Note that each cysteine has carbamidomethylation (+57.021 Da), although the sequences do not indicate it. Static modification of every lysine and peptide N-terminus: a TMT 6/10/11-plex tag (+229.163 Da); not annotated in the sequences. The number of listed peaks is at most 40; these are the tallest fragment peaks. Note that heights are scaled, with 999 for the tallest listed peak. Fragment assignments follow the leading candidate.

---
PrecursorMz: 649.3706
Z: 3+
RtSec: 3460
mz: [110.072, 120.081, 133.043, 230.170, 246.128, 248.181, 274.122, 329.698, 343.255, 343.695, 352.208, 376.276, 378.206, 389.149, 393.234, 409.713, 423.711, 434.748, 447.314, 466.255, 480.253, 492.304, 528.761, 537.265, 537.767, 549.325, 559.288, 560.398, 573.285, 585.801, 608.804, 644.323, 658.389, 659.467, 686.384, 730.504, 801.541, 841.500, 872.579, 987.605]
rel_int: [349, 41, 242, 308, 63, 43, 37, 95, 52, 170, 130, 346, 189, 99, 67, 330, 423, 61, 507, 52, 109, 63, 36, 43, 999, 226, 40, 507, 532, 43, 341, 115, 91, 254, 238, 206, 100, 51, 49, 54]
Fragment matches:
imm(H) 110.072
imm(C(cam)) 133.043
tag ion 230.170
internal CL-CO 246.128
internal CL 274.122
b4++ 343.695
y1 376.276
internal CLD 389.149
b1 393.234
b5++ 423.711
y2 447.314
b6++ 480.253
b2 492.304
b7-H2O++ 528.761
b7++ 537.767
b3 549.325
y3 560.398
b8++ 573.285
b9++ 608.804
b10++ 644.323
a4 658.389
y4 659.467
b4 686.384
y5 730.504
y6 801.541
y7 872.579
y8 987.605
Best candidate: YVGHCLDAAAVLAK, probability 99%
Modified residues: only the fixed ones
Elemental formula: C82[13C]8H146N20[15N]2O23S
Calculated monoisotopic mass: 1945.0861 Da
Precursor mass error: +2.0 ppm
Organism: Oreochromis niloticus
Stretches of unproven order: none

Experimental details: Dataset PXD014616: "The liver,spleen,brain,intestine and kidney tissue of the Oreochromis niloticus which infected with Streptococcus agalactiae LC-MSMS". The sample was prepared from Oreochromis niloticus niloticus. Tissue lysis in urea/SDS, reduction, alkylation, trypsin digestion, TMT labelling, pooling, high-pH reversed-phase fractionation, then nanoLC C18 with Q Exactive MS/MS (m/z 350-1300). Sample details: fraction: 5. Proteins were subjected to digestion with trypsin. The spectra come from Q Exactive, and fragmentation was by HCD.